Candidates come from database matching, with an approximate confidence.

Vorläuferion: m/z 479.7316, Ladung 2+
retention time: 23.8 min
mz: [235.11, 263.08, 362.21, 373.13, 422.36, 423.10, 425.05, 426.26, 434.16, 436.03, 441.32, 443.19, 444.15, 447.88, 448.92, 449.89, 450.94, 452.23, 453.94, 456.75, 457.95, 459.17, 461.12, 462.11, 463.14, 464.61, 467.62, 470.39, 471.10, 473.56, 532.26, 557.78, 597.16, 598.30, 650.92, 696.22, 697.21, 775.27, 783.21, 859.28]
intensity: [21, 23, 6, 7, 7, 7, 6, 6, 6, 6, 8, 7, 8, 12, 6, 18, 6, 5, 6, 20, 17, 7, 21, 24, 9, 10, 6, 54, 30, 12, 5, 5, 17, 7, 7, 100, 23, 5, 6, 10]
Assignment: VYVM[+31.9898]SEAK
Estimated probability: 0.90
Could also be: n/a
Formula: C41H67N9O15S | Calculated mass: 957.4477 Da | Mass error: +1.0 ppm | Explained intensity: 47% | Bond coverage: 4 of 7 | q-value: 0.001 | Taxon: Escherichia coli | Observed mass: 957.449 Da | Order taken from the database: S5-K8
Fragment matches: 434.16: y4, 597.16: y5, 696.22: y6, 859.28: y7, 263.08: b2, 362.21: b3, 235.11: a2, 470.39: precursor-H2O++, 598.30: y5 13C, 697.21: y6 13C

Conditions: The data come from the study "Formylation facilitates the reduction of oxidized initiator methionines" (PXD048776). The sample analysed here came from Escherichia coli. Recorded for this sample: method: C18 nanoLC, Orbitrap Fusion Lumos, positive mode, DDA CID. The digest was prepared with trypsin. Ions fragmented via CID. The fragment scans are low resolution (about ±0.5 m/z).